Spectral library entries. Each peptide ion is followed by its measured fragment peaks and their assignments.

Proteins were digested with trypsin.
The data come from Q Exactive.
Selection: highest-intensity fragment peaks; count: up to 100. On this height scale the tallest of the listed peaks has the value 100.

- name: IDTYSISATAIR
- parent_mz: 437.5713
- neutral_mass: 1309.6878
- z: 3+
    m/z (Th)           RA          Ion
     120.080           40
     129.103           33
     130.065           27
     130.086           14
     136.076           95        imm Y
     144.065            8
     147.113           15
     156.114            8
     157.134           14
     159.077           13  internal-SA
     159.092           17
     173.092            8  internal-AT
     173.128           30
     175.119           81          y1+
     183.113           11
     199.087           10
     201.124           37          a2+
     217.082           33  internal-DT
     229.118           22          b2+
     237.124           38
     242.114            9
     243.133           10
     251.105           13  internal-YS
     255.608            6
     261.156           50
     271.176           15      y2-NH3+
     273.135           13
     288.203           27          y2+
     312.154           13      b3-H2O+
     330.166           11          b3+
     334.137           18
     359.239           49          y3+
     442.562           13
     442.614           10
     449.167           18
     460.290          100          y4+
     531.323           48          y5+
     575.340           22
     600.349           18      y6-H2O+
     611.086            9
     618.361          100          y6+
     771.617            8
     780.379            9          b7+
     953.277            8
    1020.957           11
Confidence in the match: firm, 99%

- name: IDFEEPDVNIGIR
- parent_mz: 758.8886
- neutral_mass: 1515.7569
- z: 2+
    m/z (Th)           RA          Ion
     101.070            2
     103.055            2
     110.072            7
     115.087            1
     120.082           68        imm F
     129.103           19
     130.087            4
     136.076            3
     143.118            2
     147.113            3
     158.093            2      y1-NH3+
     169.134            2
     173.129            4
     175.119            9          y1+
     183.114            3
     187.109            2
     197.129            3
     199.108            1 internal-EP-CO
     201.124            9          a2+
     203.104            3
     213.087            7  internal-PD
     214.119            2  internal-VN
     215.140            1
     225.099            2
     227.104            4  internal-EP
     228.135            2  internal-NI
     229.119           18          b2+
     235.108           15 internal-DF-CO
     241.082            3 internal-EE-H2O
     249.124           12 internal-FE-CO
     259.093            6  internal-EE
     263.103           10  internal-DF
     277.119           18  internal-FE
     283.141            3
     312.157            3 internal-PDV
     313.141            2
     324.120            1
     328.198            2      y3-NH3+
     330.184            2
     345.226            7          y3+
     376.188            5          b3+
     392.146            5 internal-DFE
     395.193            2
     406.163            5 internal-FEE
     425.242            3
     426.200            6 internal-PDVN
     458.309            4          y4+
     505.232            2          b4+
     521.191            2 internal-DFEE
     539.287            2 internal-PDVNI
     555.326            2      y5-NH3+
     572.355            9          y5+
     671.421           39          y6+
     714.289            1
     769.421            1      y7-NH3+
     785.331            2
     786.451            6          y7+
     866.478            3      y8-NH3+
     883.503          100          y8+
     941.575            1
     994.527            4      y9-H2O+
    1012.547           16          y9+
    1123.576            4     y10-H2O+
    1141.585           13         y10+
    1288.657            5         y11+
    1403.699            7
Confidence in the match: firm, 99%